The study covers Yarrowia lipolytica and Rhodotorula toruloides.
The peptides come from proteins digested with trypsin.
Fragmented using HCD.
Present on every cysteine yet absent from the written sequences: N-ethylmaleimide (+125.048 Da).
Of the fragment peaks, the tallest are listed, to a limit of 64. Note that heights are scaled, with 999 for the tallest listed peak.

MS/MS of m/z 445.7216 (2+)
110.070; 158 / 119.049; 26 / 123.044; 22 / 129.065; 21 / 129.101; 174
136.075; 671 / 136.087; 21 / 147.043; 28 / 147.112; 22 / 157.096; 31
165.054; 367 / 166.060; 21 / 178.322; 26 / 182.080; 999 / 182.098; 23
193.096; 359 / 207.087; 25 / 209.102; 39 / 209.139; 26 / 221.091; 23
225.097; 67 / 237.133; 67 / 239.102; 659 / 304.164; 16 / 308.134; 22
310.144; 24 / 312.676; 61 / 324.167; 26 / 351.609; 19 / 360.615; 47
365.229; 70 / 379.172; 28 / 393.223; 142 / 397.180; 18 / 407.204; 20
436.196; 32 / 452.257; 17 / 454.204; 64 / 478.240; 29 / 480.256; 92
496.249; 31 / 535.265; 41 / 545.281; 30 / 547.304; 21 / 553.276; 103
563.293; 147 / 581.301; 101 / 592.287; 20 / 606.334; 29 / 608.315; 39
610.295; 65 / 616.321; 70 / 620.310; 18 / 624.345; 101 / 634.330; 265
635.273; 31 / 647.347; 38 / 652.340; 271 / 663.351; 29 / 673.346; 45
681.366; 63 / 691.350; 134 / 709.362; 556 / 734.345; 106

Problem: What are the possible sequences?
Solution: GVVHSTAGY - 0.99

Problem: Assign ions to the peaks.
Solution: imm. H = 110.070 | internal-AG = 129.065 | a2 = 129.101 | imm. Y = 136.075 | b2 = 157.096 | y1 = 182.080 | internal-HS-H2O = 207.087 | internal-VH-CO = 209.139 | y2-H2O = 221.091 | internal-HS = 225.097 | internal-VH = 237.133 | y2 = 239.102 | internal-VHS = 324.167 | a4 = 365.229 | b4 = 393.223 | internal-HSTA = 397.180 | a5 = 452.257 | b5 = 480.256 | b6-H2O = 563.293 | b6 = 581.301 | a7 = 624.345 | b7-H2O = 634.330 | y6 = 635.273 | b7 = 652.340 | a8 = 681.366 | b8-H2O = 691.350 | b8 = 709.362 | y7 = 734.345